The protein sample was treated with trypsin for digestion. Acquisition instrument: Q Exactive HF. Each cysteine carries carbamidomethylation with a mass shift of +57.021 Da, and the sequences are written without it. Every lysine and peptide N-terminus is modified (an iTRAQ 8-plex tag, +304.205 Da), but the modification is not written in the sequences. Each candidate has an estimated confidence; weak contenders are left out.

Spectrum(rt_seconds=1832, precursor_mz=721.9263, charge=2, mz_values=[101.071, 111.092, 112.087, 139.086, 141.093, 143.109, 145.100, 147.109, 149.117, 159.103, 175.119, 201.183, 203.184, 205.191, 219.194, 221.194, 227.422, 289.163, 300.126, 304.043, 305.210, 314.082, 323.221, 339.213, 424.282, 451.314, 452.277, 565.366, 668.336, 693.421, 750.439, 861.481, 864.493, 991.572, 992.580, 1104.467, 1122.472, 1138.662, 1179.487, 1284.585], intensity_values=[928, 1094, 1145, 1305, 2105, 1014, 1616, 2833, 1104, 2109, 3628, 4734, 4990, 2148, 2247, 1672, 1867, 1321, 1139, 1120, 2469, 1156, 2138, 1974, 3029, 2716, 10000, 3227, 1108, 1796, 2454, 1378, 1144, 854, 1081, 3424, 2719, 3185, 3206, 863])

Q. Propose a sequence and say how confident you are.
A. FIQGNQK
Estimated probability: 99%
Lower-ranked matches: none

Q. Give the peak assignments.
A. 452.277 b1, 565.366 b2, 424.282 a1, 451.314 y1, 305.210 intact tag, 750.439 b4, 693.421 b3, 861.481 y5-NH3, 864.493 b5, 300.126 internal QGN, 101.071 immonium Q, 991.572 y6

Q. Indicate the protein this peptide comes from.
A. Unconventional myosin-Ib (MYO1B, A0A452EH95), residues 1114 to 1120; the same sequence is also encoded elsewhere (other genes: 7).

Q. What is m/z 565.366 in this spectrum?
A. m/z 565.366 is due to b2, that is, the first 2 residues (FI), charge 1+.

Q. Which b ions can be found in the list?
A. b1, b2, b3, b4 and b5.